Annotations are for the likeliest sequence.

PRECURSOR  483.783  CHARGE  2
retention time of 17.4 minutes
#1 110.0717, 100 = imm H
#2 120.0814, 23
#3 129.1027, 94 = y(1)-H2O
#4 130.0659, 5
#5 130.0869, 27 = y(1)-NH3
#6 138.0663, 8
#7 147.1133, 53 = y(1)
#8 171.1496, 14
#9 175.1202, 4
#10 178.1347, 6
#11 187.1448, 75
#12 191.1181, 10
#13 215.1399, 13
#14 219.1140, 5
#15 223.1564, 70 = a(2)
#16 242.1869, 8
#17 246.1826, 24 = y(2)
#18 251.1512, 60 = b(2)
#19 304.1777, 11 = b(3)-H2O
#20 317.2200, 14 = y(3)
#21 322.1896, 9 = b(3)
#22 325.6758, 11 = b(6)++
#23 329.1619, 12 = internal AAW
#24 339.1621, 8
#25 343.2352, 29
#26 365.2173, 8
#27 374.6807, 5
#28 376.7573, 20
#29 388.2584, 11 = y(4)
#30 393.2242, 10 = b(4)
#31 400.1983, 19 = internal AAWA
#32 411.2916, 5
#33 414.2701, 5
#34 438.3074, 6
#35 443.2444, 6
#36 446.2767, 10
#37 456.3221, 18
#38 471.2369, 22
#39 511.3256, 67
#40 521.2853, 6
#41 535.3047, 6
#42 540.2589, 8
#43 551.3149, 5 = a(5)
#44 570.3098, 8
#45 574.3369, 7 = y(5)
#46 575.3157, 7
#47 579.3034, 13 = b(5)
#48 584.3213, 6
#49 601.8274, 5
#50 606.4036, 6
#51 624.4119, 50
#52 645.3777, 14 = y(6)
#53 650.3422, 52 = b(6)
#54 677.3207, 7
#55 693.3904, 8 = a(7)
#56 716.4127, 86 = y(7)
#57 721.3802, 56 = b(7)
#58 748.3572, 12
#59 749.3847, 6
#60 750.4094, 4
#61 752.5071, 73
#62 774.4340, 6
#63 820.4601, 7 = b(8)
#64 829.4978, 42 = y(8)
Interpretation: HLAAWAAVK
Reliability: almost certain, 99%
Runners-up: nothing close
Formula: C46H71N13O10
Calculated mass: 965.5447 Da
Share of listed intensity explained: 58%
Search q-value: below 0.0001
Taxon: Nitratidesulfovibrio vulgaris
Residues whose order the peaks leave open: none
Likely interfering peptide: TIKLPAPVK, charge 2, m/z 483.82; its peaks: b(2) 215.1399, b(3) 343.2352, y(4) 414.2701, b(4) 456.3221, y(5) 511.3256, b(6) 624.4119, y(7) 752.5071

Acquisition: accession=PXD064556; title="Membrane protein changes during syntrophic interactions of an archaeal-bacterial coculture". The study covers Nitratidesulfovibrio vulgaris str. Hildenborough and Methanococcus maripaludis S2. Experimental condition: material: whole cells; medium: CCMA medium, anaerobic, 37 °C; time: stationary phase. Protease: trypsin. Spectra were recorded on Orbitrap Exploris 480 using HCD fragmentation.